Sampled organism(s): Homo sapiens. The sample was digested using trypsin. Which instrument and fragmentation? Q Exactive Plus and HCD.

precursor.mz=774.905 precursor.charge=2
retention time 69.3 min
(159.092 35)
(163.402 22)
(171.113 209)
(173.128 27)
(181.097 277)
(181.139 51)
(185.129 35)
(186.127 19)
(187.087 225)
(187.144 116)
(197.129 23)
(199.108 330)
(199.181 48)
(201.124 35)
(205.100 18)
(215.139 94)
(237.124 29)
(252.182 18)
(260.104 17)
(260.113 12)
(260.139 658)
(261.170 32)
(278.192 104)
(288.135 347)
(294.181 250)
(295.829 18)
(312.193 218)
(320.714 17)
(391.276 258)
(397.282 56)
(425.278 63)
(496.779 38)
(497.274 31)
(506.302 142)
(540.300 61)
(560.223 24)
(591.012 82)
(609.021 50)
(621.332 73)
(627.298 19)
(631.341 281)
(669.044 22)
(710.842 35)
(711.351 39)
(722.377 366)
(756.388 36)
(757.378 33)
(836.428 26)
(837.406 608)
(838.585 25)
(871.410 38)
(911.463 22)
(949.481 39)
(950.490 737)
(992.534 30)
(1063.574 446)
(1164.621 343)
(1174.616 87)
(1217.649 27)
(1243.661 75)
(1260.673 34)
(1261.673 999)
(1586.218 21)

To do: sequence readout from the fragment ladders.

Given a precursor m/z of 774.905 and a charge of 2+, the neutral mass equals 1547.795 Da.

With water plus a proton (19.018) as the starting point, the y ladder from the C-terminus reads:
y1 181.139: +162.121 = R(+6.02)
y2 278.192: +97.053 = P
y3 391.276: +113.084 = L/I
y4 506.302: +115.026 = D
y5 621.332: +115.030 = D
y6 722.377: +101.045 = T
y7 837.406: +115.029 = D
y8 950.490: +113.084 = L/I
y9 1063.574: +113.084 = L/I
y10 1164.621: +101.047 = T
y11 1261.673: +97.052 = P
Last y ion to whole peptide (MH+): 287.13 = a gap, perhaps M + R, or T + W

That gives <gap 287.13>PTLLDTDDLPR(+6.02); these steps do not settle the rest. Mass does not tell L from I, so L stands for either.

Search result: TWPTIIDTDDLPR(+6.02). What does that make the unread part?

287.13: TW, 287.127 by calculation
Its calculated mass is 1547.793 Da, and the precursor gives 1547.795.

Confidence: confident
Peak assignments: 159.092 is W immonium, 171.113 is int. PT-28, 181.097 is int. PT-18, 181.139 is y1, 187.144 is int. TI-28, 197.129 is int. TI-18, 199.108 is int. PT, 215.139 is int. TI, 260.139 is a2, 278.192 is y2, 288.135 is b2, 294.181 is int. PTI-18, 312.193 is int. PTI, 391.276 is y3, 425.278 is int. PTII, 506.302 is y4, 540.300 is int. PTIID, 621.332 is y5, 631.341 is y11^2+, 722.377 is y6, 837.406 is y7, 950.490 is y8, 1063.574 is y9, 1164.621 is y10, 1243.661 is y11-18, 1261.673 is y11